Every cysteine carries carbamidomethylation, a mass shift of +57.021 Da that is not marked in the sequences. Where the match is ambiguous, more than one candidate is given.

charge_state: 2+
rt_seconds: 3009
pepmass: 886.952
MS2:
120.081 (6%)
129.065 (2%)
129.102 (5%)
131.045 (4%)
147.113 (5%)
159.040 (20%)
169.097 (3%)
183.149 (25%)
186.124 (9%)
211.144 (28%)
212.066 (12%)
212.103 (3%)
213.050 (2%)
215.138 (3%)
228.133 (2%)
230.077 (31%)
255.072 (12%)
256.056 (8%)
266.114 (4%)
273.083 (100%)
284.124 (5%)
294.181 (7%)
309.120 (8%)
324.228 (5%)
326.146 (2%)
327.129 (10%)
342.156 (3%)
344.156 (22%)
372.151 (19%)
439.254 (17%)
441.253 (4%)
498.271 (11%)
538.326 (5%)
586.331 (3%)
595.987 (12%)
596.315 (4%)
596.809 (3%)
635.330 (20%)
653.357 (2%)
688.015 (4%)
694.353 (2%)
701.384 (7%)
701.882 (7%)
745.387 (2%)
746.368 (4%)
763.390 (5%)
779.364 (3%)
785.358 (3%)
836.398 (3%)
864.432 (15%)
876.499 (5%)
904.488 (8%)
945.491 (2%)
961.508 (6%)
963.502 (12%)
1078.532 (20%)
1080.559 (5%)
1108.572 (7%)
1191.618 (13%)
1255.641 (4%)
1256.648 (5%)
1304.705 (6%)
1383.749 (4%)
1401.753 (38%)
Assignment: [Carbamyl]-DNVPLIDVTQHGFFK - 85% or anything else - 15%
Bond coverage: 14 of 14
Measured neutral mass: 1771.889 Da
Residues the ladder does not order: none
Matched peaks:
273.083 b2
1401.753 y12
211.144 internal PL
183.149 internal PL-CO
344.156 a3
159.040 b1
1078.532 y9
635.330 y5
372.151 b3
439.254 internal PLID
864.432 y7
1191.618 y10
963.502 y8
255.072 b2-H2O
498.271 y4
256.056 b2-NH3
701.882 y12^2 isotope
294.181 y2
701.384 y12^2
1304.705 y11
120.081 Imm-F
147.113 y1
129.102 y1-H2O
538.326 internal PLIDV
324.228 internal PLI
763.390 y6
746.368 y6-NH3
1383.749 y12-H2O
596.315 y10^2
131.045 a1
441.253 y3
342.156 internal HGF
945.491 y8-H2O

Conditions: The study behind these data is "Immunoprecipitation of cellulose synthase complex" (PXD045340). Sample species: Arabidopsis thaliana. Experimental condition: material: seedlings; genotype: expressing LTi6b-GFP; treatment: control bait LTi6b-GFP; time: 10 days old; extract: GFP-Trap immunoprecipitation, on-bead trypsin digest. Digestion of the proteins employed trypsin. Instrument and fragmentation method: Q Exactive, HCD.